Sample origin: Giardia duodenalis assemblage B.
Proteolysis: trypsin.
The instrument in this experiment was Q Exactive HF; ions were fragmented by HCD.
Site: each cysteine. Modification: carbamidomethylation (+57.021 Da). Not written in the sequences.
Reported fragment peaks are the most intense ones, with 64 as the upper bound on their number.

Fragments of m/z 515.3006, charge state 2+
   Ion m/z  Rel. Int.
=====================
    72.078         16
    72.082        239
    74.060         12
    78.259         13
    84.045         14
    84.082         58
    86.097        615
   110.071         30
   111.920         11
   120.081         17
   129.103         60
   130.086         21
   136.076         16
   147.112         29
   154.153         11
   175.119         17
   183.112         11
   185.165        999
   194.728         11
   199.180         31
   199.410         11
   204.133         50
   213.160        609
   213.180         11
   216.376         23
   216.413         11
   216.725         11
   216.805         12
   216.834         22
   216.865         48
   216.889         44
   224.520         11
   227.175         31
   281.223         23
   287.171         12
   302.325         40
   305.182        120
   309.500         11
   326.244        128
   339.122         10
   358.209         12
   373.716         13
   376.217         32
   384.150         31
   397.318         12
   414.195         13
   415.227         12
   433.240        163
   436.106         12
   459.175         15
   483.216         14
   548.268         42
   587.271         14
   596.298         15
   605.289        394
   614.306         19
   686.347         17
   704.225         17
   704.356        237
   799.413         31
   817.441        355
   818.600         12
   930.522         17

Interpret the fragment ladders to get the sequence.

The precursor's neutral mass is 1028.587 Da, given m/z 515.3006 and charge 2+.

y series, read from the C-terminus, starting from water plus a proton (19.018):
y1 147.112: +128.094 = K
y2 204.133: +57.021 = G
y3 305.182: +101.049 = T
y4 376.217: +71.035 = A
y5 433.240: +57.023 = G
y6 548.268: +115.028 = D
y7 605.289: +57.021 = G
y8 704.356: +99.067 = V
y9 817.441: +113.085 = L/I
y10 930.522: +113.081 = L/I
Subtracting the last y ion from MH+: 99.07 = V

Starting from a proton (1.007), the b series reads from the N-terminus:
b2 213.160: +212.153 = a gap, perhaps L/I + V
b3 326.244: +113.084 = L/I

Record: peptide VILVGDGATGK, matched; mass 1028.587 Da, calculated. The ladders do not distinguish L from I.

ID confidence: firm
Explained peaks: 72.082 (imm V); 74.060 (imm T); 84.082 (imm K-NH3); 86.097 (imm L/I); 129.103 (y1-H2O); 130.086 (y1-NH3); 147.112 (y1); 185.165 (a2); 199.180 (int(IL-CO)); 204.133 (y2); 213.160 (b2); 227.175 (int(IL)); 287.171 (y3-H2O); 305.182 (y3); 326.244 (b3); 358.209 (y4-H2O); 376.217 (y4); 415.227 (y5-H2O); 433.240 (y5); 548.268 (y6); 605.289 (y7); 686.347 (y8-H2O); 704.356 (y8); 817.441 (y9); 930.522 (y10)